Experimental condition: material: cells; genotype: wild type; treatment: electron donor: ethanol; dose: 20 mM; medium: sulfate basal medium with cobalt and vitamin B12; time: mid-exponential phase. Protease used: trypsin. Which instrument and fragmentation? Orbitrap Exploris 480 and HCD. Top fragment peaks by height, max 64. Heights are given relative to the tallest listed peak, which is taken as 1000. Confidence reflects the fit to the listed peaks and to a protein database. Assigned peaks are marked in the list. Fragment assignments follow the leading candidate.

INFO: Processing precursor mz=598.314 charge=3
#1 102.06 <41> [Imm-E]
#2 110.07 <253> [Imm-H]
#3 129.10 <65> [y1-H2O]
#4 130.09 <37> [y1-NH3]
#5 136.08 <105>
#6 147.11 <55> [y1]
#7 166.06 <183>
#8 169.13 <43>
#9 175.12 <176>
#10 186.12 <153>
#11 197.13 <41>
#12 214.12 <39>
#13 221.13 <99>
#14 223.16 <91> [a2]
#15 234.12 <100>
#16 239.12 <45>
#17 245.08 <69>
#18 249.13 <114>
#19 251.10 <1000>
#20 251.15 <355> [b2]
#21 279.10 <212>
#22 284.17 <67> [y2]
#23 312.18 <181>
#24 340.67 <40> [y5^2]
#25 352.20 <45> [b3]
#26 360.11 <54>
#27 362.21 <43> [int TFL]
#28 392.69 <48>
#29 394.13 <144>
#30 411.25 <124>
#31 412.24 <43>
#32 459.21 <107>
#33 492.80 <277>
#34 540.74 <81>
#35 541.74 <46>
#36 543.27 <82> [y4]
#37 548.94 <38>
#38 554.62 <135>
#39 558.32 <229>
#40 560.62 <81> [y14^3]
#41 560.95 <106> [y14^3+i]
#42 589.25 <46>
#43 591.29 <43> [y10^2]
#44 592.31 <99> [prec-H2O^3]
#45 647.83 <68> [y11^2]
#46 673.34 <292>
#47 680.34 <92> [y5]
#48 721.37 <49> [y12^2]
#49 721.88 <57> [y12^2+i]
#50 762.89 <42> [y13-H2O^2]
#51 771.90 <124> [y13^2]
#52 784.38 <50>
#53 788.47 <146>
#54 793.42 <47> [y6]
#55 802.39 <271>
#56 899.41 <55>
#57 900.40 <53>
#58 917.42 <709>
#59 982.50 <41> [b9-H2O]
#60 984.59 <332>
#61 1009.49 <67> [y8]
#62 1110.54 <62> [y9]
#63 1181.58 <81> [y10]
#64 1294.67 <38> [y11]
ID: IHTFLATSELHMQHK
Match confidence: almost certain, 99%
Modified residues: none | Theoretical neutral mass: 1791.9090 Da | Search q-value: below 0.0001 | Protein match: 2-isopropylmalate synthase (leuA, A0A4P6HM07) | Residues: 98-112 | Measured neutral mass: 1791.920 Da | Residues whose order the peaks leave open: S8-E9, M12-Q13
Probably mixed in: DYDEDFVHR (2+, m/z 598.26): y1 175.12, b2 279.10, y2 312.18, b3 394.13, y3 411.25, y4 558.32, y5 673.34, y6 802.39, y7 917.42